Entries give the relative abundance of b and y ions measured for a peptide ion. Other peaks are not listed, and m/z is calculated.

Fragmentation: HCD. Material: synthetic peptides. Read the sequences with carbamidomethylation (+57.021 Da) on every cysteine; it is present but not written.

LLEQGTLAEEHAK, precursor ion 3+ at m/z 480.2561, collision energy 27
684.331  100 <y6+>; 606.796  59 <y11++>; 613.294  49 <y5+>; 227.175  49 <b2+>; 955.484  46 <y9+>; 663.338  45 <y12++>;
797.415  39 <y7+>; 542.275  23 <y10++>; 484.251  21 <y4+>; 478.246  19 <y9++>; 355.209  13 <y3+>; 342.669  13 <y6++>;
642.346  12 <b6+>; 399.211  12 <y7++>; 218.150  10 <y2+>; 898.463  10 <y8+>; 147.113  8 <y1+>; 356.218  7 <b3+>;
1083.543  6 <y10+>; 449.735  4 <y8++>; 541.298  4 <b5+>; 755.430  3 <b7+>; 307.151  2 <y5++>; 826.467  1 <b8+>;
646.828  1 <b12++>

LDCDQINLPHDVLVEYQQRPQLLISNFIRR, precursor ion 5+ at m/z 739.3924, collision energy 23
229.118  100 <b2+>; 389.149  45 <b3+>; 907.836  41 <y22+++>; 504.176  22 <b4+>; 632.234  21 <b5+>; 644.702  17 <y15+++>;
720.739  15 <y17+++>; 745.319  14 <b6+>; 983.545  10 <y24+++>; 758.434  10 <y18+++>; 829.799  8 <y20+++>; 1021.240  8 <y25+++>;
791.457  7 <y19+++>; 972.445  6 <b8+>; 875.486  6 <y21+++>; 687.717  6 <y16+++>; 792.448  5 <y6+>; 945.531  4 <y23+++>;
175.119  4 <y1+>; 603.782  3 <b10++>

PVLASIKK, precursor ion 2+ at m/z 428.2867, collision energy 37
197.128  100 <b2+>; 275.208  75 <y2+>; 659.445  70 <y6+>; 546.361  35 <y5+>; 147.113  33 <y1+>; 758.513  30 <y7+>;
310.213  25 <b3+>; 475.324  25 <y4+>; 388.292  15 <y3+>; 381.250  10 <b4+>; 468.282  7 <b5+>; 330.226  1 <y6++>

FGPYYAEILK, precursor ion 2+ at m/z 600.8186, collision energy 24
498.774  100 <y8++>; 527.284  15 <y9++>; 736.424  11 <y6+>; 573.361  8 <y5+>; 205.097  6 <b2+>; 147.113  6 <y1+>;
996.540  6 <y8+>; 1053.562  5 <y9+>; 899.487  5 <y7+>; 260.197  3 <y2+>; 302.150  2 <b3+>; 450.247  1 <y7++>;
502.324  1 <y4+>; 628.277  1 <b5+>; 465.213  1 <b4+>; 373.281  1 <y3+>

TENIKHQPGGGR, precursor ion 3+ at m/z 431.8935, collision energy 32
443.236  100 <y5+>; 708.354  30 <y7+>; 571.295  22 <y6+>; 346.183  21 <y4+>; 231.098  20 <b2+>; 222.122  15 <y5++>;
836.449  12 <y8+>; 532.291  12 <y10++>; 475.270  11 <y9++>; 175.119  10 <y1+>; 354.680  10 <y7++>; 345.140  7 <b3+>